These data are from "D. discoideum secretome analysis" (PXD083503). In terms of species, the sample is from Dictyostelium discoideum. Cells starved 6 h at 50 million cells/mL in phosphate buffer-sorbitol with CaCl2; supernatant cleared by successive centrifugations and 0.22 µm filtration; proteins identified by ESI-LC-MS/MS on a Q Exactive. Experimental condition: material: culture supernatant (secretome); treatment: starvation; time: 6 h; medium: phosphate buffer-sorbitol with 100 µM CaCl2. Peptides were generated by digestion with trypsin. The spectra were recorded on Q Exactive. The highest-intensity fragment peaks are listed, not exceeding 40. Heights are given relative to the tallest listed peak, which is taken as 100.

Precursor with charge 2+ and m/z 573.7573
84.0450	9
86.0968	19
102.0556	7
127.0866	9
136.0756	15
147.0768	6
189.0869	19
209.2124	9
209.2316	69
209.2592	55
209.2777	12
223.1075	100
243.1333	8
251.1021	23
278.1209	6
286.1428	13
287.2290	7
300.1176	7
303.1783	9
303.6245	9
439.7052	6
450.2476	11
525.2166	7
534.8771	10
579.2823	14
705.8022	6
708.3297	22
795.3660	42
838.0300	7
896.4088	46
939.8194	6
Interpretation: SYTSEEFGAR
Assignment confidence: almost certain, 99%
Alternatives: none close
PTMs: none
Chemical formula: C49H71N13O19
Matched intensity: 55%
Cleavages seen: 6 of 9
From protein: Cysteine proteinase 5 (cprE, P54640)
Taxon: Dictyostelium discoideum
Order taken from the database: S1-Y2, G8-R10
What each peak is:
84.0450 → imm(E-H2O)
102.0556 → imm(E)
136.0756 → imm(Y)
189.0869 → int(TS)
223.1075 → a2+
251.1021 → b2+
303.1783 → y3+
439.7052 → y8-H2O++
450.2476 → y4+
579.2823 → y5+
708.3297 → y6+
795.3660 → y7+
896.4088 → y8+